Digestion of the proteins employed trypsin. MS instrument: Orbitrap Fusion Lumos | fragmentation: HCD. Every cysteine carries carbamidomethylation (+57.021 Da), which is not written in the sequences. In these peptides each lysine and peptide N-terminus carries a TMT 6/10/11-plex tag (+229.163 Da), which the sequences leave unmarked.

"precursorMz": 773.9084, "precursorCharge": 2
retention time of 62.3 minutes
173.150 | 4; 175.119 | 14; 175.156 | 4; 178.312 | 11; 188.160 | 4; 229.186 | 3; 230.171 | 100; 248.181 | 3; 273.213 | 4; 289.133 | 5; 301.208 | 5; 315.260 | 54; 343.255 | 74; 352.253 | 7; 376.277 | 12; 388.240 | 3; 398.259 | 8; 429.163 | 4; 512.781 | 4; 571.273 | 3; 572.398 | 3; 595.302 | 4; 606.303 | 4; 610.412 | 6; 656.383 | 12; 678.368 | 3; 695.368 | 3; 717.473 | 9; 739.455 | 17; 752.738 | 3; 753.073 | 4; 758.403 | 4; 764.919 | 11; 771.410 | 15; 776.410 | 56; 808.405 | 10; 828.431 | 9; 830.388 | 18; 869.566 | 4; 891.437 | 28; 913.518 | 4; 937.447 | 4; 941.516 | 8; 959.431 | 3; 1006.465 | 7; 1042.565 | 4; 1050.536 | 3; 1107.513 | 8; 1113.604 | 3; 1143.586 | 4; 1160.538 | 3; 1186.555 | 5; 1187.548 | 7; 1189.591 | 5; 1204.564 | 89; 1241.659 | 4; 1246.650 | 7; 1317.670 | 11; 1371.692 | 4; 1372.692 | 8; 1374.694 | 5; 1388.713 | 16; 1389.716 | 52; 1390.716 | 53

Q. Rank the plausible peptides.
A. LPTDDGLTAQMR
How sure: 99%
Next best: n/a

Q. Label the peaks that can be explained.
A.
y1+: 175.119
whole tag: 230.171
y2-NH3+: 289.133
a1+: 315.260
b1+: 343.255
internal-PTDD: 429.163
y5+: 606.303
b4+: 656.383
y7-H2O+: 758.403
b5+: 771.410
y7+: 776.410
b6+: 828.431
y8+: 891.437
a7+: 913.518
b7+: 941.516
y9+: 1006.465
b8+: 1042.565
y10+: 1107.513
b9+: 1113.604
y11-H2O+: 1186.555
y11-NH3+: 1187.548
y11+: 1204.564
b10+: 1241.659
b11+: 1372.692

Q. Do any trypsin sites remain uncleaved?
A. Count: 0.